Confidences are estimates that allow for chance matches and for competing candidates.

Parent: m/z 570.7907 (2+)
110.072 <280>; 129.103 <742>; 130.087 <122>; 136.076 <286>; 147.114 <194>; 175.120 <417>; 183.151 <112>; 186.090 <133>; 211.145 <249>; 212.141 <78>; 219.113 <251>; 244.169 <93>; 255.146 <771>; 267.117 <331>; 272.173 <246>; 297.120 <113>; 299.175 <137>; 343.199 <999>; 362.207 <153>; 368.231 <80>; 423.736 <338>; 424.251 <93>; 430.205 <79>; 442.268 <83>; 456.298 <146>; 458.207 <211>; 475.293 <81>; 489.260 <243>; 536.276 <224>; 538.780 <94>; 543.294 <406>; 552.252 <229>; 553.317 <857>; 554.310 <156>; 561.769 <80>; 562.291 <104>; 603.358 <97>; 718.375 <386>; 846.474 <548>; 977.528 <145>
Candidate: YMKDQISQK (high, 99%)
Error: +2.1 ppm
Matched intensity: 36%
Bonds covered: 7 of 8
From protein: MCM family related protein (MMP1024, Q6LYG7)
Residues: 19-27
Protein's organism: Methanococcus maripaludis
Observed mass: 1139.567 Da
Order taken from the database: S7-Q8
Peak identities:
ion	m/z
y1-H2O+	129.103
y1-NH3+	130.087
imm. Y	136.076
y1+	147.114
a2+	267.117
y3+	362.207
y7++	423.736
y4+	475.293
y8++	489.260
p-NH3++	562.291
y5+	603.358
y6+	718.375
y7+	846.474
y8+	977.528

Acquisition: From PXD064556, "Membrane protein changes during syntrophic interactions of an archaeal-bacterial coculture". Organisms in this study: Nitratidesulfovibrio vulgaris str. Hildenborough and Methanococcus maripaludis S2. Sample details: material: whole cells; medium: CCMA medium, anaerobic, 37 °C; time: stationary phase. Digestion: trypsin. Mass spectrometer Orbitrap Exploris 480, fragmentation HCD.